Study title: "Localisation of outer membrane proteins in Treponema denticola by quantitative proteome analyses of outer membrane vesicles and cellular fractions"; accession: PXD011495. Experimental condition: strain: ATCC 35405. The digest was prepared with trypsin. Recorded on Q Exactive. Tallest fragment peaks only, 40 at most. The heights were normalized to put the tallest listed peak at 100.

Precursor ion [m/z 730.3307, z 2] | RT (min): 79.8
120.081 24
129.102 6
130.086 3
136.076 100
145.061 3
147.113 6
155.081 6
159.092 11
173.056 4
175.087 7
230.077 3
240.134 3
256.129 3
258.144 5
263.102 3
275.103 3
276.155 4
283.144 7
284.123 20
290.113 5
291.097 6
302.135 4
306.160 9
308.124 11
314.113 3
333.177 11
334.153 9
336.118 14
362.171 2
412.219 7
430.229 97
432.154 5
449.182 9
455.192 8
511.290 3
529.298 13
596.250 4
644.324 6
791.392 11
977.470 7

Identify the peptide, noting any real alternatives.
N[Deamidated]GYFWFDVPGEK (prob. 98%)

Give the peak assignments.
imm Y (136.076), y4 (430.229), imm F (120.081), int(PGE) (284.123), b3 (336.118), y5 (529.298), a3 (308.124), imm W (159.092), y3 (333.177), y7 (791.392), int(FW) (334.153), int(FW-CO) (306.160), int(WFD) (449.182), y4-H2O (412.219), y8 (977.470), int(PG) (155.081), y1-H2O (129.102), y6 (644.324), y1 (147.113), y2-H2O (258.144), y2 (276.155), int(FWFD) (596.250), b2 (173.056), a2 (145.061), int(FD) (263.102), y5-H2O (511.290), y1-NH3 (130.086), int(FDV) (362.171)

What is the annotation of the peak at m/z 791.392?
That peak, m/z 791.392, is y7: the last 7 residues (FDVPGEK), charge 1+.